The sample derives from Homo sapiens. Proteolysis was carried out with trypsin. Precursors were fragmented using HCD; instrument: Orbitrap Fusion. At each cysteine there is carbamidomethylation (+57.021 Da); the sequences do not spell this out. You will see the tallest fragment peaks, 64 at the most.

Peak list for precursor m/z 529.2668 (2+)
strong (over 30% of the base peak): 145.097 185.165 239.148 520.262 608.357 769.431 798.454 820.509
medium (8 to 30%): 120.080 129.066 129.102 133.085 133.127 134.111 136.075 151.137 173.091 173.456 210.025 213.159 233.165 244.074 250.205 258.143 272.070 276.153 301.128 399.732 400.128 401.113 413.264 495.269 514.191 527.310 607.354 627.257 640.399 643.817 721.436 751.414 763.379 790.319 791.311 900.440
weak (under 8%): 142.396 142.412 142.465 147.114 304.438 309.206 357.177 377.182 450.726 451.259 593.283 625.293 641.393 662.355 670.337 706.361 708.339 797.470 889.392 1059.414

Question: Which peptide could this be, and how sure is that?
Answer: QCEINYVK[Label:2H(4)] [very high, 99%]

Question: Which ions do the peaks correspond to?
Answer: 520.262 precursor-H2O++ | 769.431 y6+ | 790.319 b6-H2O+ | 527.310 y4+ | 272.070 b2-NH3+ | 627.257 b5-H2O+ | 151.137 y1+ | 401.113 b3-NH3+ | 640.399 y5+ | 136.075 Y immonium | 791.311 b6-NH3+ | 134.111 y1-NH3+ | 250.205 y2+ | 400.128 b3-H2O+ | 133.127 y1-H2O+ | 514.191 b4-NH3+ | 413.264 y3+ | 751.414 y6-H2O+ | 377.182 internal NYV | 889.392 b7-H2O+ | 357.177 internal EIN

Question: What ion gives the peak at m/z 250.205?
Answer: The peak at m/z 250.205 is assigned to y2+, which represents the last 2 residues (VK), charge 1+.

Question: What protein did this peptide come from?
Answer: Protein FRG1 (FRG1, Q14331), residues 204 to 211.

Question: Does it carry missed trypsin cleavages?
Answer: Missed cleavages: none.